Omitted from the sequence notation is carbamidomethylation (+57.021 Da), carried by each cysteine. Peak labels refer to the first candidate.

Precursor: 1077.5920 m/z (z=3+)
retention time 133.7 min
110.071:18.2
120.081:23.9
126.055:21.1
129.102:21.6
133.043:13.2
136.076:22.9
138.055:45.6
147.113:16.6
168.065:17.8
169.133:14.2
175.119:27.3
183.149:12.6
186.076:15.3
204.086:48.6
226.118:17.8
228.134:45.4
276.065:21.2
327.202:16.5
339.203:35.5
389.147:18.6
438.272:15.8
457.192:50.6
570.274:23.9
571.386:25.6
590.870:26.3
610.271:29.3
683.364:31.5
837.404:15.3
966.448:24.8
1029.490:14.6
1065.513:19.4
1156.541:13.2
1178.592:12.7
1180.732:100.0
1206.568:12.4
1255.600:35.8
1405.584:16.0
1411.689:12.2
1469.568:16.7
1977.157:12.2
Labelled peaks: 147.113 [y1] | 571.386 [y5] | 1180.732 [y11] | 590.870 [y11(2+)] | 228.134 [b2] | 327.202 [b3] | 1156.541 [b10] | 1255.600 [b11] | 129.102 [y1-18] | 339.203 [int(PQL)] | 438.272 [int(PQLV)] | 457.192 [int(PTEE)] | 570.274 [int(PTEEI)] | 683.364 [int(PTEEIL)] | 133.043 [imm C(cam)]
Ranked matches: {"INVSEDCPQLVPTEEILIPVGEVKPITLK": "strong, 90%"}
Chemical formula: C145H244N34O46S | Monoisotopic mass: 3229.7520 Da | Matched intensity: 48% | Bond coverage: 7 of 28 | Source protein: Plexin-A2 (Plxna2, P70207) | Neutral mass: 3229.754 Da

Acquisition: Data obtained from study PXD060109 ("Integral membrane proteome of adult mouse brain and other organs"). Sample source (organism): Mus musculus. Sample conditions: genotype: wild type; material: forebrain; extract: integral membrane fraction (carbonate-extracted); time: adult. Proteins were digested with trypsin.